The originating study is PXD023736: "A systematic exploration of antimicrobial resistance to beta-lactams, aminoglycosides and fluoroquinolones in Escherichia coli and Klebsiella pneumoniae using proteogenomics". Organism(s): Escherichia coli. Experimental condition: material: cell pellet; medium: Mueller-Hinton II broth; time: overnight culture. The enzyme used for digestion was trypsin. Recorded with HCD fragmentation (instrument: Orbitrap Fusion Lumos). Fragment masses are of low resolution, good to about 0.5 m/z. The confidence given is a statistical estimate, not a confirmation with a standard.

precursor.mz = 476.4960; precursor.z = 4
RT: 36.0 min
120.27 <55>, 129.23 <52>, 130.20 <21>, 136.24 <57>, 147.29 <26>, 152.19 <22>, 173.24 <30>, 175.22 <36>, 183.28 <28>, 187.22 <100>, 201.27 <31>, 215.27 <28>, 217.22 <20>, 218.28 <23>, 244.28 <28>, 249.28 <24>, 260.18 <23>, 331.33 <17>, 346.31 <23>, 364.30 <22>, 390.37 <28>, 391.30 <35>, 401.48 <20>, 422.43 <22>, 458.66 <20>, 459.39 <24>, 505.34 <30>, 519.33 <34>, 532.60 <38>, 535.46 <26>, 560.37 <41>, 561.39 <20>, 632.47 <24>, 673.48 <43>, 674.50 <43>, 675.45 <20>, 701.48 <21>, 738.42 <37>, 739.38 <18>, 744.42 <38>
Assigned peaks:
ion	m/z
y1+	175.22
y2++	152.19
y3+	390.37
y5+	560.37
y6+	673.48
y7++	401.48
y9++	532.60
y13+++	519.33
b2+	201.27
b4++	218.28
a2+	173.24
imm(F)	120.27
imm(Y)	136.24
y5+ isotope	561.39
ID: AEM[Oxidation]SEYLFDKLGLSKR, probability 99%
Calculated monoisotopic mass: 1901.9557 Da; Matched intensity: 38%; Organism: Escherichia coli; Neutral mass: 1901.955 Da; Order not fixed by the main ion series: A1-E2, E5-L7, F8-D9, G12-L13